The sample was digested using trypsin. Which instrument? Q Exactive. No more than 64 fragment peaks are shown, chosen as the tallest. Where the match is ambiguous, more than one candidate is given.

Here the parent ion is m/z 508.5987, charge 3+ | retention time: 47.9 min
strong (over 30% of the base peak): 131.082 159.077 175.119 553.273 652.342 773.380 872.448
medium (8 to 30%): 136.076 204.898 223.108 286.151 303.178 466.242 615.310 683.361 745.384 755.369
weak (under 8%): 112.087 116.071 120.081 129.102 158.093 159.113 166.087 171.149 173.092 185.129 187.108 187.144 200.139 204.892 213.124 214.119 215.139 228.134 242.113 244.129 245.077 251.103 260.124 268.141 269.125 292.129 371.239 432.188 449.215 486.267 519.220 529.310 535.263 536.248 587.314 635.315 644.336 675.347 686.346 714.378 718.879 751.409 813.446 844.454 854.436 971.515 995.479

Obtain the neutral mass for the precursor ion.
It is 1522.774 Da, since (m/z − 1.00728) × 3 gives that value.

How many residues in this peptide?
Length: 13 residues.

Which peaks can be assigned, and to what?
175.119 (y1); 303.178 (y2); 466.242 (y3); 553.273 (y4); 652.342 (y5); 751.409 (y6); 995.479 (y8); 683.361 (y11^2); 718.879 (y12^2); 159.077 (b2); 260.124 (b3); 529.310 (b5); 644.336 (b6); 773.380 (b7); 872.448 (b8); 971.515 (b9); 158.093 (y1-NH3); 286.151 (y2-NH3); 449.215 (y3-NH3); 535.263 (y4-H2O); 536.248 (y4-NH3); 635.315 (y5-NH3); 242.113 (b3-H2O); 755.369 (b7-H2O); 854.436 (b8-H2O); 131.082 (a2); 745.384 (a7); 844.454 (a8); 159.113 (internal VS-CO); 173.092 (internal AT); 187.108 (internal VS); 187.144 (internal TL-CO); 215.139 (internal TL); 223.108 (internal SY-CO); 245.077 (internal DE); 251.103 (internal SY); 292.129 (internal YQ); 371.239 (internal TLR); 486.267 (internal TLRD); 112.087 (imm. R-NH3); 136.076 (imm. Y)

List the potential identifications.
SATLRDEVVSYQR (very strong, 99%)

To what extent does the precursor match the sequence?
The calculated m/z equals 508.5986; accordingly, the error equals +0.2 ppm.

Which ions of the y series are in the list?
y1, y2, y3, y4, y5, y6, y8, y11 and y12.